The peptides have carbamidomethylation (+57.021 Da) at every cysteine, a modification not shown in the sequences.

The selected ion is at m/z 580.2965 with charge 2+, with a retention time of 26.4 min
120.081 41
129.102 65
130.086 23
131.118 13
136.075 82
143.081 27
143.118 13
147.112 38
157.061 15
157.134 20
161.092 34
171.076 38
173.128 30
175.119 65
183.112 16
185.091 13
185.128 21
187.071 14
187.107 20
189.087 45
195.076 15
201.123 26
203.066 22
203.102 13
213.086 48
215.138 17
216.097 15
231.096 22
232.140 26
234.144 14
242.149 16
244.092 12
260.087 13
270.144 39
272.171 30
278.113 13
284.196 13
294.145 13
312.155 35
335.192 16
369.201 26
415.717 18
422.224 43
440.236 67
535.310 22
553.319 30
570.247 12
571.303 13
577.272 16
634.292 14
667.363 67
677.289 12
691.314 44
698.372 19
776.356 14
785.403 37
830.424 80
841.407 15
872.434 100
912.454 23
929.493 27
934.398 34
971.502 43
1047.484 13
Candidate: ETVYNIAHGR
How sure: 0.99
Other candidates: none
Mods: none; Calculated mass: 1158.5782 Da; Mass error: +0.2 ppm; Intensity explained: 35%; Bond coverage: 8 of 9; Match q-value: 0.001; Precursor neutral mass: 1158.578 Da; Residues whose order the peaks leave open: E1-T2
What each peak is: 136.075 imm Y, 175.119 y(1), 203.102 a(2), 213.086 b(2)-H2O, 231.096 b(2), 232.140 y(2), 312.155 b(3)-H2O, 369.201 y(3), 415.717 y(7)^2, 422.224 y(4)-H2O, 440.236 y(4), 553.319 y(5), 667.363 y(6), 830.424 y(7), 929.493 y(8)

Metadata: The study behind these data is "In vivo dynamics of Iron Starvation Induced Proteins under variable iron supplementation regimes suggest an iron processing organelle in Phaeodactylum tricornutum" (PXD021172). The sample comes from Phaeodactylum tricornutum. Conditions of this sample: material: cells. Proteolytic enzyme: trypsin. Acquired on Q Exactive Plus.